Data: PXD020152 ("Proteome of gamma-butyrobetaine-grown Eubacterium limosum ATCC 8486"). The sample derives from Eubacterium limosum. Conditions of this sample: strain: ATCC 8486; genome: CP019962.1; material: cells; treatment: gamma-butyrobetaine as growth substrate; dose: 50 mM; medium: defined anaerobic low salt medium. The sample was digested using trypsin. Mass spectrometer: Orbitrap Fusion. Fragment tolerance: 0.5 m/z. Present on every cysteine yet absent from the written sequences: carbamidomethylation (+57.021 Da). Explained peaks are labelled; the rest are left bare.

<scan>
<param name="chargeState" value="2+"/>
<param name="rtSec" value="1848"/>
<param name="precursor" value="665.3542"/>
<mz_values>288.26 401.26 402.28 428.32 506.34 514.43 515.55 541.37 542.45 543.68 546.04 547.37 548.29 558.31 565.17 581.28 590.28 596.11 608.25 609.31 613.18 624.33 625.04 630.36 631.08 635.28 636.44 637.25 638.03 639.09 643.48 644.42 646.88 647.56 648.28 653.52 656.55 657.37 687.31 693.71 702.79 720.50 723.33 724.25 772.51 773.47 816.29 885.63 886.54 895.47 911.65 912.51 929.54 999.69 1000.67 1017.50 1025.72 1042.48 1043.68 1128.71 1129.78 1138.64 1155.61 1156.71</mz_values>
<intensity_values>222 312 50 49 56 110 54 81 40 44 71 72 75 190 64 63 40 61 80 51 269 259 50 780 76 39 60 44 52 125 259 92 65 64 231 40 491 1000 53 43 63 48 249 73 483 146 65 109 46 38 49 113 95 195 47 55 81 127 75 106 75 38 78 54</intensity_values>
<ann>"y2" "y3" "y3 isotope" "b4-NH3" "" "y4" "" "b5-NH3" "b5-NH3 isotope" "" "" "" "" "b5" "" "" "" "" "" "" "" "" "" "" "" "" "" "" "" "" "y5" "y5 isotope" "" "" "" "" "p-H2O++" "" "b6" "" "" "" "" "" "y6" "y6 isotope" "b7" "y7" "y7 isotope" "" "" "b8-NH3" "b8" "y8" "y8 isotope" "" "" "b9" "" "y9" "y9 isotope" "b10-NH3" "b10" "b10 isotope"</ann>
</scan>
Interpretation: SNENLEEIIIR
Chance of being right: 0.99
Mods: none; Molecular formula: C56H96N16O21; Backbone bonds with an ion: 9 of 10; Protein's organism: Eubacterium limosum; Measured neutral mass: 1328.694 Da; Order taken from the database: S1-N2